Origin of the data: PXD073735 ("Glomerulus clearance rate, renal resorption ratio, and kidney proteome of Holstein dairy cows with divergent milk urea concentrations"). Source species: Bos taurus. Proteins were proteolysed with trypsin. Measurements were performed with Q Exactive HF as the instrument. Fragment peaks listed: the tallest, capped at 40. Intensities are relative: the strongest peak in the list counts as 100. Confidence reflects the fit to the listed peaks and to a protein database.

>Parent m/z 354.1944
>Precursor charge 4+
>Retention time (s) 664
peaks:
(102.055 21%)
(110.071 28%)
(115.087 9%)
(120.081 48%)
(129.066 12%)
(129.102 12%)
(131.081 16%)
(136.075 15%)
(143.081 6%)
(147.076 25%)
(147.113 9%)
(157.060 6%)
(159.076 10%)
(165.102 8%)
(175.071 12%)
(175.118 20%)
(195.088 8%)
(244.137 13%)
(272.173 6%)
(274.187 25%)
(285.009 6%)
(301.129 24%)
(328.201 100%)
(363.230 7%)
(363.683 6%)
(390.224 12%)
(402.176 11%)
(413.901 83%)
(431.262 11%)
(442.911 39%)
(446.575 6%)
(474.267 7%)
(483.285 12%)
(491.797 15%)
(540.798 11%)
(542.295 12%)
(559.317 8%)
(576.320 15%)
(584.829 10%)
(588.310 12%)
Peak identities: 115.087 internal-AA-CO; 131.081 internal-SA-CO; 143.081 internal-AA; 147.076 a(2); 157.060 b(2)-H2O; 159.076 internal-SA; 175.071 b(2); 175.118 y(1); 272.173 y(2); 328.201 y(8) 3+; 390.224 y(10) 3+; 413.901 y(11) 3+; 442.911 y(12) 3+; 483.285 y(8)-NH3 2+; 491.797 y(8) 2+; 540.798 y(9)-NH3 2+; 576.320 y(10)-NH3 2+; 584.829 y(10) 2+
Likeliest peptide: SSAADTRPTVRPR - high, 99%
Mods: none
Calculated monoisotopic mass: 1412.7484 Da
Precursor mass error: +0.0 ppm
Share of listed intensity explained: 57%
Protein: NADH dehydrogenase [ubiquinone] iron-sulfur protein 3, mitochondrial (NDUFS3, P23709)
Protein positions: 40-52
Species: Bos taurus